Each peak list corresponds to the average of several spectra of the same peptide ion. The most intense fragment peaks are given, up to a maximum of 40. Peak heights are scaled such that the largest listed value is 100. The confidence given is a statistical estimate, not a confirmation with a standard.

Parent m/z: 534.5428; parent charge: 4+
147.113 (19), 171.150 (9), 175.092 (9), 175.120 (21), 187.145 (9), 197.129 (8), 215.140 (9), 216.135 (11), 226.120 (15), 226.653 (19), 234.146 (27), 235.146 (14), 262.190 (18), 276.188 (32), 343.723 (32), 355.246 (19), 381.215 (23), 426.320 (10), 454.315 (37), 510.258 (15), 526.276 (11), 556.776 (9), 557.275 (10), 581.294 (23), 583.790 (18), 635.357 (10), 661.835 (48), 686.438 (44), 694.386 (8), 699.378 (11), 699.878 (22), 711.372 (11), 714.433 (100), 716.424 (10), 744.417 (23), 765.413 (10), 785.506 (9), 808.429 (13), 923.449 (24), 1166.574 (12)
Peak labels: 147.113 -> y1 | 234.146 -> y2 | 381.215 -> y3 | 510.258 -> y4 | 581.294 -> y5 | 694.386 -> y6 | 808.429 -> y7 | 923.449 -> y8 | 526.276 -> y9^2 | 1166.574 -> y10 | 583.790 -> y10^2 | 661.835 -> y12^2 | 711.372 -> y13^2 | 355.246 -> b3 | 454.315 -> b4 | 276.188 -> b5^2 | 714.433 -> b6 | 216.135 -> y2-H2O | 171.150 -> a2 | 426.320 -> a4 | 686.438 -> a6 | 197.129 -> int(VP)
Peptide matches:
1) VVRVPYVGVDKDNLAEFSK - near certain
Modifications: none; Monoisotopic mass: 2134.1423 Da; Matched intensity: 67%

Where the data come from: Sample organism: Escherichia coli. Fragmentation mode: HCD.